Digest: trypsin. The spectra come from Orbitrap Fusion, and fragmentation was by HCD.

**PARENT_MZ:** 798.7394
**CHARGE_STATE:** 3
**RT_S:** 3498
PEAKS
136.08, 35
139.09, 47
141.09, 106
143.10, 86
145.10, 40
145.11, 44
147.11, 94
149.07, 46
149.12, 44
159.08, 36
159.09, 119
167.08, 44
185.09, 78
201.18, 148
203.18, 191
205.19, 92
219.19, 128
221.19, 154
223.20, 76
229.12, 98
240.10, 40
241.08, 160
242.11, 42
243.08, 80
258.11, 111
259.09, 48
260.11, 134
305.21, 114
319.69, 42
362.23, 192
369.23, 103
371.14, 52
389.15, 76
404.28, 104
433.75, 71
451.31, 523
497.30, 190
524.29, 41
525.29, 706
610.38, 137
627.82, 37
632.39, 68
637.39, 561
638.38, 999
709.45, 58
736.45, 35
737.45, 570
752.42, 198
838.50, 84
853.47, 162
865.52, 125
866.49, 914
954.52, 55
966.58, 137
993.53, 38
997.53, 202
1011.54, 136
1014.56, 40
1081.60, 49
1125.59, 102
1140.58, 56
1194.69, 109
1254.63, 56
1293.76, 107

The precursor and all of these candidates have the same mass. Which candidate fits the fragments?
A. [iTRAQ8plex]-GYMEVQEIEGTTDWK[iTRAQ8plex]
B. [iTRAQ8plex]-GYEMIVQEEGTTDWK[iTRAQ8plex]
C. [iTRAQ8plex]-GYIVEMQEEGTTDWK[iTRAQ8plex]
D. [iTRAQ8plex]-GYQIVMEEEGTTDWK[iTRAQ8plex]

Candidate C, [iTRAQ8plex]-GYIVEMQEEGTTDWK[iTRAQ8plex].

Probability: 99%
Labelled peaks:
  136.08 Y immonium
  159.08 int GT
  159.09 W immonium
  229.12 int VE
  240.10 int QE-H2O
  241.08 int EE-H2O
  258.11 int QE
  259.09 int EE
  260.11 int MQ
  362.23 b1
  371.14 int EMQ-H2O
  389.15 int EMQ
  451.31 y1
  497.30 a2
  525.29 b2
  610.38 a3
  637.39 y2
  638.38 b3
  709.45 a4
  737.45 b4
  752.42 y3
  838.50 a5
  853.47 y4
  866.49 b5
  954.52 y5
  993.53 y6-H2O
  997.53 b6
  1011.54 y6
  1125.59 b7
  1140.58 y7
  1254.63 b8